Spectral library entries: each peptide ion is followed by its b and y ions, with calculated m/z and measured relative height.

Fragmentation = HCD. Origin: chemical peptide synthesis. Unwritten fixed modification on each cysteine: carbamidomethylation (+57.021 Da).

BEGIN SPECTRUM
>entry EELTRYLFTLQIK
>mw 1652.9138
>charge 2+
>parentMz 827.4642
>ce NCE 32
MZ;I;assignment
147.113;669;y1+
259.092;246;b2+
260.197;782;y2+
388.255;248;y3+
453.240;38;b7++
473.224;40;b4+
501.340;171;y4+
526.774;82;b8++
577.298;216;b9++
591.356;34;y9++
602.387;145;y5+
629.325;102;b5+
698.422;113;y11++
749.456;135;y6+
754.411;48;b12++
762.943;122;y12++
792.389;93;b6+
862.540;45;y7+
905.473;339;b7+
1052.541;428;b8+
1153.589;613;b9+
1266.673;783;b10+
1394.731;1000;b11+
1507.816;164;b12+
END SPECTRUM

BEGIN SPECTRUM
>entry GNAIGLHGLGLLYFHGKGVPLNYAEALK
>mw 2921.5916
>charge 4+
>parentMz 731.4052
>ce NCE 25
MZ;I;assignment
147.113;287;y1+
172.072;481;b2+
243.109;575;b3+
260.197;126;y2+
356.193;133;b4+
509.782;629;y9++
526.298;96;b6+
531.314;192;y5+
548.635;125;y15+++
602.989;106;y16+++
640.684;93;y17+++
663.357;208;b7+
680.385;199;y13++
694.377;438;y6+
697.386;131;y19+++
705.734;168;b21+++
713.896;120;b14++
720.379;188;b8+
748.915;374;y14++
782.425;242;b15++
799.774;362;y22+++
808.420;530;y7+
810.936;123;b16++
822.449;314;y15++
833.463;242;b9+
837.469;203;y23+++
856.476;1000;y24+++
890.484;205;b10+
894.171;429;y25+++
903.494;226;b18++
903.981;273;y16++
917.850;380;y26+++
921.504;207;y8+
953.028;527;b19++
960.523;303;y17++
1003.568;218;b11+
1018.557;350;y9+
1045.575;185;y19++
1116.652;120;b12+
1279.716;94;b13+
END SPECTRUM

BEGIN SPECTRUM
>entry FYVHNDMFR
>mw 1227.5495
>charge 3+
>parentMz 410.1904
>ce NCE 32
MZ;I;assignment
175.119;190;y1+
311.139;30;b2+
322.187;109;y2+
410.182;1000;y6++
453.228;289;y3+
459.716;114;y7++
541.248;39;y8++
568.255;197;y4+
682.298;718;y5+
776.336;5;b6+
819.357;289;y6+
918.425;24;y7+
END SPECTRUM

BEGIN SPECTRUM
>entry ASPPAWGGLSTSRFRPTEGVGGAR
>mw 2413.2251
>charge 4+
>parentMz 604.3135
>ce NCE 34
MZ;I;assignment
159.076;56;b2+
175.119;70;y1+
256.129;16;b3+
303.178;7;y3+
323.169;9;y7++
353.182;9;b4+
360.199;22;y4+
422.220;8;y9++
500.270;10;y10++
516.289;33;y6+
564.304;13;y16+++
573.804;16;y11++
583.311;45;y17+++
602.319;203;y18+++
610.298;17;b6+
645.331;11;y7+
664.345;335;y19+++
688.024;330;y20+++
720.375;1000;y21+++
746.379;17;y8+
747.378;47;b23+++
752.726;211;y22+++
789.411;16;y15++
843.432;30;y9+
END SPECTRUM

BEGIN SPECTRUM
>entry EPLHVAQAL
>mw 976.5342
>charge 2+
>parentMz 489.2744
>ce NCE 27
MZ;I;assignment
132.102;1000;y1+
203.139;733;y2+
227.103;6;b2+
331.198;48;y3+
388.208;86;b7++
402.235;9;y4+
423.727;58;b8++
424.753;12;y8++
477.246;48;b4+
576.314;94;b5+
638.362;18;y6+
647.351;217;b6+
751.446;13;y7+
775.410;305;b7+
846.447;273;b8+
848.499;10;y8+
END SPECTRUM

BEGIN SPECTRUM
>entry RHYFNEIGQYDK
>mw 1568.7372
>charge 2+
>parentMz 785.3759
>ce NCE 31
MZ;I;assignment
147.113;481;y1+
262.140;659;y2+
294.167;132;b2+
424.196;388;b6++
425.203;645;y3+
457.231;178;b3+
480.738;136;b7++
509.249;155;b8++
553.262;102;y4+
573.278;229;b9++
604.299;160;b4+
610.283;601;y5+
654.810;80;b10++
707.325;75;y11++
712.323;252;b11++
718.342;175;b5+
723.367;251;y6+
847.385;1000;b6+
852.410;75;y7+
960.469;567;b7+
966.453;81;y8+
1017.490;393;b8+
1113.521;86;y9+
1145.549;677;b9+
1276.584;94;y10+
1308.612;249;b10+
1413.643;102;y11+
1423.639;381;b11+
END SPECTRUM

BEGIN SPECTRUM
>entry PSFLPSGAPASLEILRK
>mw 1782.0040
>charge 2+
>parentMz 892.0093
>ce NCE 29
MZ;I;assignment
147.113;9;y1+
185.092;92;b2+
303.214;9;y2+
332.160;574;b3+
416.298;7;y3+
445.245;201;b4+
513.819;13;y9++
529.382;20;y4+
542.297;22;b5+
577.848;13;y11++
621.364;7;y12++
629.329;12;b6+
658.425;9;y5+
669.891;166;y13++
686.351;17;b7+
726.433;61;y14++
757.388;58;b8+
771.509;7;y6+
799.967;17;y15++
818.956;8;b16++
843.483;12;y16++
858.541;19;y7+
929.578;12;y8+
1026.631;276;y9+
1097.668;27;y10+
1154.689;55;y11+
1241.721;68;y12+
1338.774;1000;y13+
1451.858;44;y14+
1685.958;9;y16+
END SPECTRUM

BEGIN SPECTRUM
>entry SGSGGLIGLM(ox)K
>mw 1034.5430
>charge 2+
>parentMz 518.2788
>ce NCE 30
MZ;I;assignment
145.061;411;b2+
147.113;954;y1+
232.093;287;b3+
294.148;263;y2+
407.232;188;y3+
459.220;174;b6+
464.254;1000;y4+
577.338;626;y5+
690.422;291;y6+
747.443;368;y7+
804.465;388;y8+
891.497;221;y9+
END SPECTRUM

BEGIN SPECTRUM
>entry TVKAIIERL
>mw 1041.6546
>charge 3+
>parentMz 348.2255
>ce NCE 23
MZ;I;assignment
132.102;8;y1+
201.123;68;b2+
209.126;3;y3++
257.173;12;b5++
265.668;106;y4++
288.203;85;y2+
313.715;4;b6++
322.211;6;y5++
329.218;31;b3+
400.255;202;b4+
417.246;1000;y3+
421.777;350;y7++
456.287;5;b8++
471.311;158;y8++
513.340;343;b5+
530.330;595;y4+
626.424;7;b6+
643.414;80;y5+
714.451;184;y6+
842.546;4;y7+
END SPECTRUM

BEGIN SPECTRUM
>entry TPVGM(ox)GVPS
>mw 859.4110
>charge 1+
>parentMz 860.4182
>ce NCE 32
MZ;I;assignment
199.108;122;b2+
203.103;286;y2+
298.176;176;b3+
302.171;17;y3+
355.198;175;b4+
502.233;148;b5+
559.254;491;b6+
658.323;1000;b7+
755.376;19;b8+
END SPECTRUM